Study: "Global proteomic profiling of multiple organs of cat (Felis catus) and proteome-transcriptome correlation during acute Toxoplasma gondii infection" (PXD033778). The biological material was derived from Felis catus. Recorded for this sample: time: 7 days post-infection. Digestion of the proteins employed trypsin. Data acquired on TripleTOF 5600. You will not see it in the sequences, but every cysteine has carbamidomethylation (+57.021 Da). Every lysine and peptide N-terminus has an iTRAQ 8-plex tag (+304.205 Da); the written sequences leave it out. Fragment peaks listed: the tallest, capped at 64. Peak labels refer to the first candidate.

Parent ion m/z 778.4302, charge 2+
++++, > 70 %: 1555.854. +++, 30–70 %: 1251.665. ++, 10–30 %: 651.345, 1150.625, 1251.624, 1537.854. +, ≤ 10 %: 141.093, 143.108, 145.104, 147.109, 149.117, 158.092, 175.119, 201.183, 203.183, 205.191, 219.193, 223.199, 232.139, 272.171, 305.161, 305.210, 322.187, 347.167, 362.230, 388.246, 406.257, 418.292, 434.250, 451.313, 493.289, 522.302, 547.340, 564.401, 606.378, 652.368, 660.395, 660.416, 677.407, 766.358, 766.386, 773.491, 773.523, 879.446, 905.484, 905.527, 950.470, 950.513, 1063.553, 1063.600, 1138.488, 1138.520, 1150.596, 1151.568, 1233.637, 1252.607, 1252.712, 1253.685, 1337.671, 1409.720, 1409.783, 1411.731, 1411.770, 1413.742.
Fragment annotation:
y1+	175.119
y2+	322.187
y4+	522.302
y5+	651.345
y6+	766.386
y7+	879.446
y10+	1150.596
b1+	406.257
b2+	493.289
b3+	606.378
b4+	677.407
b6+	905.527
y1-NH3+	158.092
y2-NH3+	305.161
prec+	1555.854
whole tag	305.210
Proposed peptides:
#1 TSLALDESLFR	0.99
Monoisotopic mass: 1554.8560 Da; Mass error: -6.5 ppm; Cleavages seen: 9 of 10; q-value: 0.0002; Order not shown by the fragments: S8-L9